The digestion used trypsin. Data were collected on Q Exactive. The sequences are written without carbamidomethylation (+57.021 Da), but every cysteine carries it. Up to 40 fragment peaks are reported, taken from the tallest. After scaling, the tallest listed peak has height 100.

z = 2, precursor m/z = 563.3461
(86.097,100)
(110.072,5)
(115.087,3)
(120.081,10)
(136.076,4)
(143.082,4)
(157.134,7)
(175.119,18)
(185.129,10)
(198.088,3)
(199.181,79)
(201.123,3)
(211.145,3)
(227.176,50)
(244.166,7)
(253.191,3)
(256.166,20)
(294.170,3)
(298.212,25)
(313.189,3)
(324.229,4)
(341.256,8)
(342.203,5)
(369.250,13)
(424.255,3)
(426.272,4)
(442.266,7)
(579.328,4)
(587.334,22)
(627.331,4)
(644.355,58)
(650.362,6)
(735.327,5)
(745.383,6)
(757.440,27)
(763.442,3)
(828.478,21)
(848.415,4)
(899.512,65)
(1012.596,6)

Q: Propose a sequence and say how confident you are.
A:
#1 ILAALGPAMLR - secure, 99%

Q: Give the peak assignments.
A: imm(L/I) at 86.10 | a2 at 199.18 | y9 at 899.51 | y6 at 644.36 | b2 at 227.18 | y7 at 757.44 | b3 at 298.21 | y5 at 587.33 | y8 at 828.48 | int(LAA) at 256.17 | y1 at 175.12 | b4 at 369.25 | int(LA) at 185.13 | a4 at 341.26 | int(LA-CO) at 157.13 | y10 at 1012.60 | y6-NH3 at 627.33 | int(AA) at 143.08 | int(AALG) at 313.19 | y5²⁺ at 294.17 | int(AA-CO) at 115.09

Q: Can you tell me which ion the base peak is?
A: Ion imm(L/I) is the peak at m/z 86.097: the immonium ion of leucine or isoleucine.

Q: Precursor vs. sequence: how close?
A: With a calculated m/z of 563.3443, the error comes to +3.2 ppm.

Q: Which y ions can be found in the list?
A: y1, y5, y6, y7, y8, y9 and y10.

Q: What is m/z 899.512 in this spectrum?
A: The peak at m/z 899.512 is y9: the last 9 residues (AALGPAMLR), charge 1+.